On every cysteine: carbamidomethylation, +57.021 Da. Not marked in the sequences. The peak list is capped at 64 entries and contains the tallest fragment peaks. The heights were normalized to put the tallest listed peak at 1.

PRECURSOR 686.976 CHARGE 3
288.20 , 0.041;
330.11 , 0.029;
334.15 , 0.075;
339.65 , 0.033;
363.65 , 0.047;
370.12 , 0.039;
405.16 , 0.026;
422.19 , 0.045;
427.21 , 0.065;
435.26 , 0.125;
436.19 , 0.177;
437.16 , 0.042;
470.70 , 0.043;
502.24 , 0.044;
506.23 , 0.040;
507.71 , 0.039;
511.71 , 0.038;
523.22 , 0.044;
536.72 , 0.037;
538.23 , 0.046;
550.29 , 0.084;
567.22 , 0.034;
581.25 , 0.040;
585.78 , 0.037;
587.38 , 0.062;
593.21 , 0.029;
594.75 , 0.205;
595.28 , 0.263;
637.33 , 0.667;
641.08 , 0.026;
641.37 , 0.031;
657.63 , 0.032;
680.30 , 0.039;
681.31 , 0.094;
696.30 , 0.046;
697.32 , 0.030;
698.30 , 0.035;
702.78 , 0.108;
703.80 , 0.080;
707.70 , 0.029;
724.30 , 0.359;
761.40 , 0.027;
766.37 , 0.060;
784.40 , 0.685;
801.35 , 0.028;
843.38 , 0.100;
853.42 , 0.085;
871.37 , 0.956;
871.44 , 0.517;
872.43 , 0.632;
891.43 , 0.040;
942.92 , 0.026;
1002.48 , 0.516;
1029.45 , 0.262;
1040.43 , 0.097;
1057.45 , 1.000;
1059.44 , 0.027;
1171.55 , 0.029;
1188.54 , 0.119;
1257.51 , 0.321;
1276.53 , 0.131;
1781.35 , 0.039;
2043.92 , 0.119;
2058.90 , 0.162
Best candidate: RHEDGEFWMSFSDFLR (confidence 99%)
PTMs: none | Monoisotopic mass: 2057.9054 Da | Matched intensity: 74% | Backbone bonds with an ion: 11 of 15 | Source protein: Calpain-2 catalytic subunit (CAPN2, P17655) | Protein positions: 318-333 | Order not shown by the fragments: R1-D4, G5-E6
Peak labels: y2 at 288.20 | int. FW at 334.15 | int. WMS at 405.16 | y7-H2O²⁺ at 427.21 | y3 at 435.26 | b7²⁺ at 436.19 | b4 at 538.23 | y4 at 550.29 | y9-H2O²⁺ at 585.78 | b9²⁺ at 594.75 | y5 at 637.33 | p-NH3³⁺ at 681.31 | a6 at 696.30 | b11-H2O²⁺ at 702.78 | b6 at 724.30 | y6-H2O at 766.37 | y6 at 784.40 | y7-H2O at 853.42 | b7 at 871.37 | y7 at 871.44 | b15²⁺ at 942.92 | y8 at 1002.48 | a8 at 1029.45 | b8-NH3 at 1040.43 | b8 at 1057.45 | y9 at 1188.54 | b10-H2O at 1257.51 | p at 2058.90

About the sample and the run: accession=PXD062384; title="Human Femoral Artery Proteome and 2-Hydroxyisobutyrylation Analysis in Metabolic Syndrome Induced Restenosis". Source species: Homo sapiens. Protease used: trypsin. MS/MS acquired on timsTOF Pro. Peaks come from MaxQuant's processed lists, in which most multiply charged fragments are given as 1+.